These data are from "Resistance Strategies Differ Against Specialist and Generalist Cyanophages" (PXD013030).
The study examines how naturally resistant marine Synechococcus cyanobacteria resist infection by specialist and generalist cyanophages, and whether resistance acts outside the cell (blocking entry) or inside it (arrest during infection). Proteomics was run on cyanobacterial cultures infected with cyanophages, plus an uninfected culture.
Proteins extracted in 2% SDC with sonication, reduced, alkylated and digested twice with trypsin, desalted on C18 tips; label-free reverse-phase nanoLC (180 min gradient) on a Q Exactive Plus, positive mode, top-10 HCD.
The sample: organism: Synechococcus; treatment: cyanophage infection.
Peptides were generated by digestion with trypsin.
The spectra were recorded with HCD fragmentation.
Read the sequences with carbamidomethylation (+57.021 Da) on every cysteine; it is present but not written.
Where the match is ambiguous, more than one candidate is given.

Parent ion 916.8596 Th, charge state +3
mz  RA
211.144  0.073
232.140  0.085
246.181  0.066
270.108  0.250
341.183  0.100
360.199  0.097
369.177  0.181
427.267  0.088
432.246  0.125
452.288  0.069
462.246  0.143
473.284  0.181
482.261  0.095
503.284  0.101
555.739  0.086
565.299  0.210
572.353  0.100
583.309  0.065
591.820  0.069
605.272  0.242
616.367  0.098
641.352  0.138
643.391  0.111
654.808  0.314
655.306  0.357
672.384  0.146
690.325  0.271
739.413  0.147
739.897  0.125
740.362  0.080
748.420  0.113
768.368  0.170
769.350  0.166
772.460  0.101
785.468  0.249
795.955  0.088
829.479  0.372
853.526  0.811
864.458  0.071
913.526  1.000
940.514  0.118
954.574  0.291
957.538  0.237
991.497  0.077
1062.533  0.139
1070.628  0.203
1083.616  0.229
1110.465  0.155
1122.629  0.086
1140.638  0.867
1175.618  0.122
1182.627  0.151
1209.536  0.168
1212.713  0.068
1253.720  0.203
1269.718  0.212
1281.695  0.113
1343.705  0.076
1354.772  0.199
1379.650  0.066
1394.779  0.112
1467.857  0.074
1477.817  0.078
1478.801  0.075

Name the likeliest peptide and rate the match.
RYAAPLLQPGDVLTIGETPLAVIQGR
Certainty: probable
Alternative assignments: n/a

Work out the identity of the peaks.
ion	m/z
int(PL)	211.144
y2	232.140
int(PGD)	270.108
y3	360.199
int(PGDV)	369.177
y8++	427.267
int(PLLQ)	452.288
b4	462.246
y4	473.284
int(PGDVL)	482.261
y5	572.353
b11-NH3++	583.309
b11++	591.820
b12++	641.352
y6	643.391
b6	672.384
b14-H2O++	739.413
b14++	748.420
b7	785.468
b15-H2O++	795.955
y8	853.526
b8	913.526
y9	954.574
y10	1083.616
y11-H2O	1122.629
y11	1140.638
b11	1182.627
y12	1253.720
b12	1281.695
y13	1354.772
b13	1394.779
y14	1467.857
b14-H2O	1477.817
b14-NH3	1478.801

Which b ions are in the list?
b4, b6, b7, b8, b11, b12, b13 and b14.